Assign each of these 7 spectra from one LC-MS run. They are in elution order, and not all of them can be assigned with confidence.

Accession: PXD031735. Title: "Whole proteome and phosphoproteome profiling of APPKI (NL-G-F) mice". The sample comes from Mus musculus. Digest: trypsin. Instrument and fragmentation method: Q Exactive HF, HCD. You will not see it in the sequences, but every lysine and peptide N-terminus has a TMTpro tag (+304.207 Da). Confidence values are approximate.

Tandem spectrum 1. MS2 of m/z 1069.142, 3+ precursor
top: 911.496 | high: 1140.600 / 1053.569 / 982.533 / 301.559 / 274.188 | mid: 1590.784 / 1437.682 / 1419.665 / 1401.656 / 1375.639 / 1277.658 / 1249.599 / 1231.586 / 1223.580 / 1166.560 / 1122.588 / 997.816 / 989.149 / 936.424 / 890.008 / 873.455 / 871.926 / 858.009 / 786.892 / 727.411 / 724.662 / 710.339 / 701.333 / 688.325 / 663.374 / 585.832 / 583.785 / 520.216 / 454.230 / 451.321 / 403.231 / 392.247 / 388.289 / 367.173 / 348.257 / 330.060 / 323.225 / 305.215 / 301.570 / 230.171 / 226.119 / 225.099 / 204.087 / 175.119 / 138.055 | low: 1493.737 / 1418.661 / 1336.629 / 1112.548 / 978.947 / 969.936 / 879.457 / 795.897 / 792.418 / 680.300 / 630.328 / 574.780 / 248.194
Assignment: SRDESASETS(ph)T(ph)PSEHSAAPSPQVEVR, low / SRDESASET(ph)ST(ph)PSEHSAAPSPQVEVR, very low / SRDESAS(ph)ETST(ph)PSEHSAAPSPQVEVR, very low / SRDESASETST(ph)PS(ph)EHSAAPSPQVEVR, very low
Protein match: Unconventional myosin-XVIIIa (Myo18a, Q9JMH9)
Observed mass: 3204.404 Da
Peak annotations (first sequence): [(175.119, "y1"), (225.099, "int HS"), (226.119, "int PQ"), (274.188, "y2"), (305.215, "cleaved tag"), (367.173, "int HSAA"), (392.247, "b1"), (403.231, "y3"), (454.230, "int PQVE"), (574.780, "b8-H2O++"), (583.785, "b8++"), (630.328, "y12-H2O++"), (663.374, "b3"), (727.411, "y6"), (786.892, "y15-H2O++"), (792.418, "b4"), (795.897, "y15++"), (879.457, "b5"), (911.496, "y8"), (982.533, "y9"), (1053.569, "y10"), (1122.588, "y11-H2O"), (1140.600, "y11"), (1166.560, "b8"), (1249.599, "b9-H2O"), (1277.658, "y12"), (1336.629, "b10-H3PO4"), (1493.737, "y14"), (1590.784, "y15")]

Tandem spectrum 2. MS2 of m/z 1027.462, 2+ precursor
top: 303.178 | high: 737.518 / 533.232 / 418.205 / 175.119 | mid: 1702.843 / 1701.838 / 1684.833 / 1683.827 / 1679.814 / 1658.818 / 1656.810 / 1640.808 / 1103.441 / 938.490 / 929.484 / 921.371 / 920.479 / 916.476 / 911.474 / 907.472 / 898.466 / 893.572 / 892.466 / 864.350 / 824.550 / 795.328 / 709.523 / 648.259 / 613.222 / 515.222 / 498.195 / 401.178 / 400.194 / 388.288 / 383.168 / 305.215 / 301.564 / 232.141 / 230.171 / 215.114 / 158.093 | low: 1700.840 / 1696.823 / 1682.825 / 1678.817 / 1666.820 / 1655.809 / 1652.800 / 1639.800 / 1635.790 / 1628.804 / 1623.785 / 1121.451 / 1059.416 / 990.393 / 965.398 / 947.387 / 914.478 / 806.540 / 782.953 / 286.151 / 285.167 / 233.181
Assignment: KSS(ph)TS(ph)FDDDAGR, medium / KS(ph)STS(ph)FDDDAGR, very low
Protein match: Protein piccolo (Pclo, Q9QYX7)
Observed mass: 2052.909 Da
Peak annotations (first sequence): [(158.093, "y1-NH3"), (175.119, "y1"), (215.114, "y2-NH3"), (232.141, "y2"), (285.167, "y3-H2O"), (286.151, "y3-NH3"), (303.178, "y3"), (305.215, "cleaved tag"), (400.194, "y4-H2O"), (401.178, "y4-NH3"), (418.205, "y4"), (515.222, "y5-H2O"), (533.232, "y5"), (648.259, "y6"), (709.523, "a1"), (737.518, "b1"), (795.328, "y7"), (806.540, "b2-H2O"), (824.550, "b2"), (864.350, "y8-H3PO4"), (893.572, "b3-H3PO4"), (965.398, "y9-H3PO4")]

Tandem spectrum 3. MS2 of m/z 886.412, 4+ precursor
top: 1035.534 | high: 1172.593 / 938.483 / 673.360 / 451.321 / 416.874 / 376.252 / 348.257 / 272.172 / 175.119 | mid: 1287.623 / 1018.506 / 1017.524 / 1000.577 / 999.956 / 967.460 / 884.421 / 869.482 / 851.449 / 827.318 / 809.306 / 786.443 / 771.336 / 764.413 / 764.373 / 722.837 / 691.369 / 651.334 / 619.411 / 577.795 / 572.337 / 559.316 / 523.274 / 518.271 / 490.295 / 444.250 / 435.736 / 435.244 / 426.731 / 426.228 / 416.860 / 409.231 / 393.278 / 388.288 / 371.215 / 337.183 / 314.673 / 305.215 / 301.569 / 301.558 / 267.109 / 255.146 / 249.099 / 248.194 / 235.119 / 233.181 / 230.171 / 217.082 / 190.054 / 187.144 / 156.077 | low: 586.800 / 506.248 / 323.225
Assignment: ANS(ph)NLTLTDTEHENTETDHPSSLQNHPR, high
Formula: C136[13C]7H226N43[15N]2O58P
Calculated monoisotopic mass: 3541.6032 Da
Protein match: Teneurin-4 (Tenm4, Q3UHK6)
Observed mass: 3541.619 Da
Peak annotations: [(175.119, "y1"), (217.082, "int TD"), (235.119, "int HP"), (249.099, "int EH-H2O"), (255.146, "y2-NH3"), (267.109, "int EH"), (272.172, "y2"), (305.215, "cleaved tag"), (348.257, "a1"), (376.252, "b1"), (409.231, "y3"), (426.228, "y7++"), (490.295, "b2"), (506.248, "y4-NH3"), (518.271, "y9++"), (523.274, "y4"), (559.316, "b3-H3PO4"), (577.795, "y10-H2O++"), (586.800, "y10++"), (651.334, "y5"), (673.360, "b4-H3PO4"), (764.413, "y6"), (771.336, "b4"), (786.443, "b5-H3PO4"), (851.449, "y7"), (884.421, "b5"), (938.483, "y8"), (967.460, "b6-H2O"), (999.956, "y17++"), (1000.577, "b7-H3PO4"), (1017.524, "y9-H2O"), (1018.506, "y9-NH3"), (1035.534, "y9"), (1172.593, "y10"), (1287.623, "y11")]

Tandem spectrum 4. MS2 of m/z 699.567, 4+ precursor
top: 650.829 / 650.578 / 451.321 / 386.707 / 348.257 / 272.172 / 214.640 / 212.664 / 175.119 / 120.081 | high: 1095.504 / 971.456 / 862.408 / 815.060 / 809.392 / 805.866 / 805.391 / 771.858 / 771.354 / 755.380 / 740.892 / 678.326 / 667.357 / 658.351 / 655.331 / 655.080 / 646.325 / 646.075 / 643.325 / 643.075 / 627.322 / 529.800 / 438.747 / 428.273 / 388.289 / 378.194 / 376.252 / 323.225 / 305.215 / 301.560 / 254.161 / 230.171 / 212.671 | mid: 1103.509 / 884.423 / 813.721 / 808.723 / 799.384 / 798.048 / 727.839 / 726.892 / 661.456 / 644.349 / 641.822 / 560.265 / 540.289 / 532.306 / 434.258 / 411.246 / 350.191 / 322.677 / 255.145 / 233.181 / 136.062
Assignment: ASS(ph)TSRLS(ph)STSFMSEQSERPR, very low / AS(ph)STSRLS(ph)STSFMSEQSERPR, very low / ASS(ph)TSRLSS(ph)TSFMSEQSERPR, very low / ASSTS(ph)RLS(ph)STSFMSEQSERPR, very low
Observed mass: 2794.239 Da
Peak annotations (first sequence): [(120.081, "imm F"), (175.119, "y1"), (214.640, "y3++"), (254.161, "y2-H2O"), (255.145, "y2-NH3"), (272.172, "y2"), (305.215, "cleaved tag"), (322.677, "y5++"), (348.257, "a1"), (376.252, "b1"), (378.194, "y6-NH3++"), (386.707, "y6++"), (411.246, "y3-NH3"), (428.273, "y3"), (438.747, "b6-H3PO4++"), (532.306, "b3-H3PO4"), (540.289, "y4-NH3"), (560.265, "y9++"), (627.322, "y5-NH3"), (644.349, "y5"), (727.839, "y12++"), (755.380, "y6-NH3"), (771.354, "y13++"), (771.858, "y13++ M+1"), (805.866, "y14-H3PO4++"), (862.408, "y15-H3PO4++"), (884.423, "y7-NH3"), (971.456, "y8-NH3")]

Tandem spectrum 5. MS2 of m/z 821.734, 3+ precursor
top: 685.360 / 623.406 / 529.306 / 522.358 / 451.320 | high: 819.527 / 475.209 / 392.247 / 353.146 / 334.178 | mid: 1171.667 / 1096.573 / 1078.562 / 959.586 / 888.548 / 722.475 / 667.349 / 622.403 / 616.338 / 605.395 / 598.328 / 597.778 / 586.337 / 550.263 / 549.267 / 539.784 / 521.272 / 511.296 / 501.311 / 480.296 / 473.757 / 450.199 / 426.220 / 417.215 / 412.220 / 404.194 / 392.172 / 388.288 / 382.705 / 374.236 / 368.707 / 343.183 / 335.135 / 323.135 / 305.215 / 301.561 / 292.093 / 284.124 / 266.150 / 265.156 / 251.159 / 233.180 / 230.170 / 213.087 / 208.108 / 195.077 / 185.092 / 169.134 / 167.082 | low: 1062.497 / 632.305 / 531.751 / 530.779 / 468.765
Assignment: SHSS(ph)PSLNPDAS(ph)PVTAK, high
Formula: C87[13C]14H167N23[15N]4O39P2
Calculated monoisotopic mass: 2462.1741 Da
Protein match: PH and SEC7 domain-containing protein 3 (Psd3, Q2PFD7)
Observed mass: 2462.180 Da
Peak annotations: [(167.082, "int PS-H2O"), (185.092, "int PS"), (213.087, "int PD"), (265.156, "b2++"), (284.124, "int PDA"), (305.215, "cleaved tag"), (343.183, "b4-H3PO4++"), (392.172, "b4++"), (392.247, "b1"), (412.220, "int PSLN"), (451.320, "y1"), (475.209, "b6-H2O++"), (480.296, "y7-H3PO4++"), (501.311, "a2"), (511.296, "b2-H2O"), (522.358, "y2"), (529.306, "b2"), (531.751, "b7-H2O++"), (586.337, "y9-H3PO4++"), (597.778, "b8++"), (598.328, "b3-H2O"), (605.395, "y3-H2O"), (616.338, "b3"), (623.406, "y3"), (685.360, "b4-H3PO4"), (722.475, "y4"), (819.527, "y5"), (888.548, "y6-H3PO4"), (959.586, "y7-H3PO4"), (1062.497, "b7-H2O"), (1096.573, "b8-H3PO4"), (1171.667, "y9-H3PO4")]

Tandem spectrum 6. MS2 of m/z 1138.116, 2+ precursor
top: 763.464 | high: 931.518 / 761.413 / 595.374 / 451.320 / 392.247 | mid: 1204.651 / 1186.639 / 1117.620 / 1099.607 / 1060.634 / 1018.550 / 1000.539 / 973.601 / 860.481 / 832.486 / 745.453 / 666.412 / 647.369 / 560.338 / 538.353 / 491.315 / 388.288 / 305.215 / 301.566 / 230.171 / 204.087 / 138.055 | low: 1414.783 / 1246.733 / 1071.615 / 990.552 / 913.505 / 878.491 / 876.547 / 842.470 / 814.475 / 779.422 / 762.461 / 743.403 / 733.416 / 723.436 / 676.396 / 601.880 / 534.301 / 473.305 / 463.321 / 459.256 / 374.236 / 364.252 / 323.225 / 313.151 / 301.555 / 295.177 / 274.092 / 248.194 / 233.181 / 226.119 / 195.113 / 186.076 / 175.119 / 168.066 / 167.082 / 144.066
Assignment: SVS(ph)SNVASVSPIPAGSK, medium / SVSS(ph)NVASVSPIPAGSK, very low
Protein match: Cytoplasmic dynein 1 light intermediate chain 1 (Dync1li1, Q8R1Q8)
Observed mass: 2274.217 Da
Peak annotations (first sequence): [(226.119, "int PAG"), (305.215, "cleaved tag"), (313.151, "int PAGS"), (364.252, "a1"), (392.247, "b1"), (451.320, "y1"), (463.321, "a2"), (473.305, "b2-H2O"), (491.315, "b2"), (538.353, "y2"), (560.338, "b3-H3PO4"), (595.374, "y3"), (647.369, "b4-H3PO4"), (666.412, "y4"), (745.453, "y5-H2O"), (761.413, "b5-H3PO4"), (763.464, "y5"), (860.481, "b6-H3PO4"), (876.547, "y6"), (931.518, "b7-H3PO4"), (973.601, "y7"), (1018.550, "b8-H3PO4"), (1060.634, "y8"), (1117.620, "b9-H3PO4"), (1204.651, "b10-H3PO4"), (1246.733, "y10"), (1414.783, "b12-H3PO4")]

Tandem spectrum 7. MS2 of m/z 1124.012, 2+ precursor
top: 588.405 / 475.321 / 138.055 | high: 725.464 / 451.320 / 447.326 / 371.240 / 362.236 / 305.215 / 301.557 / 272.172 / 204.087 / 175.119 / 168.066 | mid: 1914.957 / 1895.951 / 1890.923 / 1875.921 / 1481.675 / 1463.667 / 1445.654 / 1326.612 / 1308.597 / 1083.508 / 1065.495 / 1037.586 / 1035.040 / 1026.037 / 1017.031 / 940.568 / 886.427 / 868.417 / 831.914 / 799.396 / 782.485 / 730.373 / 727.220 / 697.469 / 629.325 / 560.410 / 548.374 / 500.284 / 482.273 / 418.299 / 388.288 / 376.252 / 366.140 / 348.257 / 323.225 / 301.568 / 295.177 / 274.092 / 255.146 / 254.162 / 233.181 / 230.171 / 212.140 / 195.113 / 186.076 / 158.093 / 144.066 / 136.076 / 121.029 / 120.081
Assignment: GLLHGWS(ph)QSS(ph)TEEVPR, fairly high / GLLHGWS(ph)QS(ph)STEEVPR, very low
Formula: C85[13C]7H146N24[15N]2O35P2
Calculated monoisotopic mass: 2246.0095 Da
Protein match: Sorbin and SH3 domain-containing protein 2 (Sorbs2, Q3UTJ2)
Observed mass: 2246.009 Da
Peak annotations (first sequence): [(158.093, "y1-NH3"), (175.119, "y1"), (254.162, "y2-H2O"), (255.146, "y2-NH3"), (272.172, "y2"), (305.215, "cleaved tag"), (362.236, "b1"), (371.240, "y3"), (447.326, "a2"), (475.321, "b2"), (482.273, "y4-H2O"), (500.284, "y4"), (560.410, "a3"), (588.405, "b3"), (629.325, "y5"), (697.469, "a4"), (725.464, "b4"), (730.373, "y6"), (782.485, "b5"), (799.396, "y7-H3PO4"), (886.427, "y8-H3PO4"), (1037.586, "b7-H3PO4")]